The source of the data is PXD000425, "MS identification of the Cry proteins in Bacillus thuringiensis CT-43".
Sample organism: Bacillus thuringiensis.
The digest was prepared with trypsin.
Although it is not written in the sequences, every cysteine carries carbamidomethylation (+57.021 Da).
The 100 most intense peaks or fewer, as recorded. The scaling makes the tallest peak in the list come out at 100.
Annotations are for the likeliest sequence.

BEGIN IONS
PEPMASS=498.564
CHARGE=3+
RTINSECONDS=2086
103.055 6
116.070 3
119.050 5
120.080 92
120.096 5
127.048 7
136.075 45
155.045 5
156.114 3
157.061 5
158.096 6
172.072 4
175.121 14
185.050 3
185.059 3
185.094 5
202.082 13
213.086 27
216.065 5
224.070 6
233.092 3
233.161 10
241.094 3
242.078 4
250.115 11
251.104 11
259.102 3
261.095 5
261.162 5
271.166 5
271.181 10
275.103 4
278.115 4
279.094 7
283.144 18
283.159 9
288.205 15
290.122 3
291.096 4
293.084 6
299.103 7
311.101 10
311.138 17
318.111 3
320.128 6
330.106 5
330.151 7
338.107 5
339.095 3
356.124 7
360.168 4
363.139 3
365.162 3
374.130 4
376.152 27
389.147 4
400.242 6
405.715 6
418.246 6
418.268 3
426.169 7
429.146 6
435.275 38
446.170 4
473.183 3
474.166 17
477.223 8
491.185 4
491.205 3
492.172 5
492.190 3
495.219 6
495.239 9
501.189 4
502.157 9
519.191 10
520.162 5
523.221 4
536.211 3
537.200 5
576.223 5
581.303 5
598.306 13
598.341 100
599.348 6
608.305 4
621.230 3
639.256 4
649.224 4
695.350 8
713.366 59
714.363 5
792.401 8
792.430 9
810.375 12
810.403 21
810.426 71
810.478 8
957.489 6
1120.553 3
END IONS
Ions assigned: imm(F) = 120.080, imm(Y) = 136.075, b2-18 = 155.045, y1-17 = 158.096, y1 = 175.121, b3-18 = 242.078, internal-FI = 261.162, y2-17 = 271.181, internal-NY = 278.115, y2 = 288.205, b4-18 = 356.124, b4 = 374.130, internal-PDY = 376.152, y6^2 = 405.715, y3-17 = 418.246, internal-DYF = 426.169, y3 = 435.275, b5-18 = 519.191, internal-YFPD = 523.221, b5 = 537.200, y4-17 = 581.303, y4 = 598.341, y4+i = 599.348, y5-18 = 695.350, y5 = 713.366, y5+i = 714.363, y6-18 = 792.401, y6 = 810.426, y7 = 957.489, y8 = 1120.553
Peptide: GDSNYFPDYFIR
Confidence in the match: 0.99
Other possibilities: none close
Mods: none
Chemical formula: C70H92N16O21
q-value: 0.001
Neutral mass: 1492.670 Da